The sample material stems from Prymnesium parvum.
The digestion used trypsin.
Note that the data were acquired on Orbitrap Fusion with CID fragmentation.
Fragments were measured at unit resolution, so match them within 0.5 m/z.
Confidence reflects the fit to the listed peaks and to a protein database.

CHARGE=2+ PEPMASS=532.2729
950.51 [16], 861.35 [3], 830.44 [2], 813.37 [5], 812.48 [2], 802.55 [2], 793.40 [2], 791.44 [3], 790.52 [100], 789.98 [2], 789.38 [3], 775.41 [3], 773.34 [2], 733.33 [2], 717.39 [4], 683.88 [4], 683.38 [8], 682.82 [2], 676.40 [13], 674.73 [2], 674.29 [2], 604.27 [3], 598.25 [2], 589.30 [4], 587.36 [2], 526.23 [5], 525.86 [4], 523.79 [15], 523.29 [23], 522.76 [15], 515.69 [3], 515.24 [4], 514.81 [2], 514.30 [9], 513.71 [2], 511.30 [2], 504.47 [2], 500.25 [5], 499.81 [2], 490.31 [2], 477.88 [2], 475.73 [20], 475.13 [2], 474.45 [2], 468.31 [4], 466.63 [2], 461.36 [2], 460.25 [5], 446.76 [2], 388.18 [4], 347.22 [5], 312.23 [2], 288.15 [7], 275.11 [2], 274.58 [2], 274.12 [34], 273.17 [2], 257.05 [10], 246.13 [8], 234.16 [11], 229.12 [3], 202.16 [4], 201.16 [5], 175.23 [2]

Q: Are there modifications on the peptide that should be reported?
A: Yep: carbamidomethylation on C2.

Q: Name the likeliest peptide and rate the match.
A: {"IC[Carbamidomethyl]NSELLSK": "confident, 99%"}

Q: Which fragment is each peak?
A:
- 234.16: y2
- 246.13: a2
- 274.12: b2
- 347.22: y3
- 388.18: b3
- 460.25: y4
- 475.73: y8^2+
- 523.29: p-18^2+
- 589.30: y5
- 604.27: b5
- 676.40: y6
- 717.39: b6
- 773.34: y7-17
- 790.52: y7
- 791.44: y7 M+1
- 813.37: b7-17
- 830.44: b7
- 950.51: y8